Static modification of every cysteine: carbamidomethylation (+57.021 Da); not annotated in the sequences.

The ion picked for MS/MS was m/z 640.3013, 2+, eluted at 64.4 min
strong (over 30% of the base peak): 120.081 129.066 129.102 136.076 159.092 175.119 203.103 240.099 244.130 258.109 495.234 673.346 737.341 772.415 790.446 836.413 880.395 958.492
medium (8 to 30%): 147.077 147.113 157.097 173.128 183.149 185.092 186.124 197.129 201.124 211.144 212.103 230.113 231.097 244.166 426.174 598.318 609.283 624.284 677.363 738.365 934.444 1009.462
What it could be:
#1 EQWVQVM(+15.99)MGR	0.70
#2 EQWVQVMM(+15.99)GR	0.30
These differ only in where the modification sits.
Assignments (first sequence): 159.092 = imm. W, 175.119 = y1, 230.113 = a2, 240.099 = b2-H2O, 258.109 = b2, 426.174 = b3-H2O, 609.283 = y5, 673.346 = y6-CH4SO, 737.341 = y6, 772.415 = y7-CH4SO, 836.413 = y7, 958.492 = y8-CH4SO

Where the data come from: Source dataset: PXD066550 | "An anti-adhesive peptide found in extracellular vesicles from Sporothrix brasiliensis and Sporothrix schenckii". In terms of species, the sample is from Sporothrix sp. enzyme=trypsin. Fragmentation was carried out by HCD, with Orbitrap Exploris 480 as the instrument.